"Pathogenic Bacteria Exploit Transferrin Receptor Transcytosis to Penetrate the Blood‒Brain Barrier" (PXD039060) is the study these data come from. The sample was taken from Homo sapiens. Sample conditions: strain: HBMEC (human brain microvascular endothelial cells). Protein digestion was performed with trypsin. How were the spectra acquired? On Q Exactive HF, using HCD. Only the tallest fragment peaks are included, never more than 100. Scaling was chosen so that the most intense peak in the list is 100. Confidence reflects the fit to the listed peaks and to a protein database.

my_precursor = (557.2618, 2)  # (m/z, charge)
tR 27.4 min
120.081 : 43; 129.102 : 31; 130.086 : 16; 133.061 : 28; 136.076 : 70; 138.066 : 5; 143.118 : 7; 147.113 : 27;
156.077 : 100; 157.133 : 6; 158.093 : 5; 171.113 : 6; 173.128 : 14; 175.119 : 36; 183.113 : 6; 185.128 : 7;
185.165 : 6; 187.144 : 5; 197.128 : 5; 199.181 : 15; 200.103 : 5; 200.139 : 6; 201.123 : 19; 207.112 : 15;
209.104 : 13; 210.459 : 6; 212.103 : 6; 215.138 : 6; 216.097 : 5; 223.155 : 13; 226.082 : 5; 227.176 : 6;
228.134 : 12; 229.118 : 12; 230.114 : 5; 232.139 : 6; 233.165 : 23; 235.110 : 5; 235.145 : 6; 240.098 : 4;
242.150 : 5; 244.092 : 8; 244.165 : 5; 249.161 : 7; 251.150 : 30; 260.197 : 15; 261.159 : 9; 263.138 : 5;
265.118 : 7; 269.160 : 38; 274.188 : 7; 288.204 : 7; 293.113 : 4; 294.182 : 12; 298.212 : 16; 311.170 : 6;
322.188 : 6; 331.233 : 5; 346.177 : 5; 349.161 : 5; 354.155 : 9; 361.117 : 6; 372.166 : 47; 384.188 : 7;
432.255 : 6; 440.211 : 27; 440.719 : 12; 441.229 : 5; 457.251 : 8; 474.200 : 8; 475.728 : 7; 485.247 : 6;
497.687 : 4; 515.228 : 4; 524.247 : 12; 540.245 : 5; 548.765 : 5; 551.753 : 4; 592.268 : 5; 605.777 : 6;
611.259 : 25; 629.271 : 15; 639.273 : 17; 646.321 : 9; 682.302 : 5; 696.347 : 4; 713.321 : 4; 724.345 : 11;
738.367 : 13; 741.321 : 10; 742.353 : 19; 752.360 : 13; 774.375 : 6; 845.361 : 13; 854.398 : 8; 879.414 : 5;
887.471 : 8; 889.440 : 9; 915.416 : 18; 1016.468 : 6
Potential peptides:
1) YAHLNMDLH 0.99
Mods: none; Elemental formula: C49H72N14O14S; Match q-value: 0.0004; Protein: KH domain-containing, RNA-binding, signal transduction-associated protein 1 (KHDRBS1, Q07666); Position in protein: 220-228; Organism: Homo sapiens; Measured neutral mass: 1112.509 Da; Residues whose order the peaks leave open: none
Peak assignments: 136.08: Y immonium, 138.07: y1-18, 156.08: y1, 207.11: a2, 235.11: b2, 251.15: y2-18, 269.16: y2, 322.19: int(AHL), 354.16: b3-18, 361.12: int(NMD), 372.17: b3, 384.19: y3, 440.21: y7^2+, 474.20: int(LNMD), 475.73: y8^2+, 485.25: b4, 515.23: y4, 611.26: y5-18, 629.27: y5, 724.35: y6-18, 742.35: y6, 845.36: b7, 879.41: y7